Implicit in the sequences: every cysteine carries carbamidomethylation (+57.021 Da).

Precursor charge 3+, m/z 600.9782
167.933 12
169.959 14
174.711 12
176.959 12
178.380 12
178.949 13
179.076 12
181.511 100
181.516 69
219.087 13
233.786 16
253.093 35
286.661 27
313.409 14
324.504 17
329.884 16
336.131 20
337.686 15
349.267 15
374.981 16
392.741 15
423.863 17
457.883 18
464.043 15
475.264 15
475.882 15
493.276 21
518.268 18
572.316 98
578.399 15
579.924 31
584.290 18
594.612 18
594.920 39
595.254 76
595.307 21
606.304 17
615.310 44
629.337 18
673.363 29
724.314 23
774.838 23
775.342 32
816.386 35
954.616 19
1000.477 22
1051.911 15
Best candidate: TSSRPASEPSKTPVSNR
Assignment confidence: good
Modified residues: none | Chemical formula: C73H125N25O28 | Monoisotopic mass: 1799.9126 Da | Error: +0.1 ppm | Matched intensity: 28% | Backbone bonds with an ion: 5 of 16 | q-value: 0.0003 | Measured neutral mass: 1799.913 Da
Fragment ions:
- 475.264: y4+
- 572.316: y5+
- 286.661: y5++
- 673.363: y6+
- 493.276: y9++
- 816.386: b8+
- 1000.477: b10+
- 615.310: b12++
- 606.304: b12-H2O++
- 595.307: prec-NH3+++

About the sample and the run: Origin (species): Chlamydomonas reinhardtii. Sample conditions: strain: CC-4422 (dhc1b-3, mt+); genotype: dhc1b-3 temperature-sensitive dynein-2 heavy chain mutant; material: cilia; treatment: 34 °C for 10 hours, in situ DSSO cross-linking; medium: Tris-acetate-phosphate (TAP); extract: DSSO cross-linked peptides, size exclusion chromatography fraction; fraction: SEC B12. The sample was digested using trypsin. Spectrometer: Orbitrap Eclipse.